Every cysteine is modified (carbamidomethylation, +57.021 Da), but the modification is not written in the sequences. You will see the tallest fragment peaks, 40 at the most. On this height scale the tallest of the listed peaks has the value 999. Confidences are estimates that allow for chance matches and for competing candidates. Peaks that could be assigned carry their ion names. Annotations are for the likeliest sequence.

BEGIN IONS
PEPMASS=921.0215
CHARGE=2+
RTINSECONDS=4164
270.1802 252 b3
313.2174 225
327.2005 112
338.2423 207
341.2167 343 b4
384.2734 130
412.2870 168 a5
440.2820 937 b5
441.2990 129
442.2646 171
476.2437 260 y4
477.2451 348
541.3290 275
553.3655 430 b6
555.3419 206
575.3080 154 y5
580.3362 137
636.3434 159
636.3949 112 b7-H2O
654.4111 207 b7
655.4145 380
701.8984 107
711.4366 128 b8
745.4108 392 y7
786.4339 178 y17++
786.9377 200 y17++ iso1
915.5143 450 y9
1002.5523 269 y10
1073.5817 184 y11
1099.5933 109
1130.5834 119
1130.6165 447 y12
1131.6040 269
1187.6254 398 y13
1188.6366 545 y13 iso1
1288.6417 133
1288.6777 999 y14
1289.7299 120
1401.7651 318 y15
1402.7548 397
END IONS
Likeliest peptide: GLVAVITGGASGLGLVTAER [99%]
Modifications: none
Elemental formula: C80H141N23O26
Calculated monoisotopic mass: 1840.0418 Da
Mass error: -7.3 ppm
Explained intensity: 66%
Order taken from the database: G1-V3, G12-L13, G14-L15, T17-R20

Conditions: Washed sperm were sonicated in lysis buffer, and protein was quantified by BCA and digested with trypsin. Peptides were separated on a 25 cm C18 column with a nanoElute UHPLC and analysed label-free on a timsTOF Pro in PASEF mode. Experimental condition: organism: Macaca fascicularis; material: sperm. The proteins underwent trypsin digestion. Spectra from timsTOF Pro.